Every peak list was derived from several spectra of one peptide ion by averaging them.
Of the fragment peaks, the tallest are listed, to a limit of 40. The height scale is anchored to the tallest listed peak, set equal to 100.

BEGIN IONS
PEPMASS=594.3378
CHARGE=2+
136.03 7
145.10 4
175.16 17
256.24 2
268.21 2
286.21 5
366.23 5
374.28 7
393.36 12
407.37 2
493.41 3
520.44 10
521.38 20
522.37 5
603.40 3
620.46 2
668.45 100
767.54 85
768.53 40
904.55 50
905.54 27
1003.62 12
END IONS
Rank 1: ALVHVFFAQR - 99%
PTMs: none
Elemental formula: C57H86N16O12
Matched intensity: 93%
Order not fixed by the main ion series: A1-L2, A8-Q9
Ions assigned: 175.16 [y1+], 256.24 [a3+], 286.21 [y2-NH3+], 374.28 [y3+], 393.36 [a4+], 520.44 [b5+], 521.38 [y4+], 522.37 [y4+ isotope], 668.45 [y5+], 767.54 [y6+], 768.53 [y6+ isotope], 904.55 [y7+], 905.54 [y7+ isotope], 1003.62 [y8+]

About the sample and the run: The material is from Zea mays. Acquired with HCD fragmentation. Expect fragment mass errors of up to 0.5 m/z.